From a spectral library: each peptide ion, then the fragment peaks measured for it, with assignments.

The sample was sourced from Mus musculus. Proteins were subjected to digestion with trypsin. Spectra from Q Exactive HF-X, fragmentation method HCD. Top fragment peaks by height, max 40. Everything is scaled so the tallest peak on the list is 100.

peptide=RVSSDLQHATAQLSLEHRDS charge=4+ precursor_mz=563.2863
155.081	12.5
166.061	36.7
169.133	12.2
173.128	25.2
175.119	38.2
199.180	13.6
223.156	17.4
233.164	18.9
234.124	100.0
251.150	79.1
262.120	21.6
313.143	8.8
377.178	17.9 = y3
384.153	10.3
385.090	9.8
422.200	15.5 = y7^2
425.182	15.5
462.239	33.5 = b8^2
497.758	28.5 = b9^2
514.235	80.3 = y4
545.266	82.8 = b5
583.799	56.1 = b11^2
631.318	34.5
643.277	77.9 = y5
647.828	90.6 = b12^2
658.350	27.0 = b6
662.323	45.1
700.389	32.1
719.346	30.6
739.378	30.8 = b14-17^2
756.361	59.6 = y6
786.411	66.6 = b7
843.393	72.3 = y7
863.447	76.5
867.397	42.1
876.418	24.5
941.378	15.9
956.480	22.2 = y8
1020.502	13.2
1038.437	63.6
ID confidence: 99%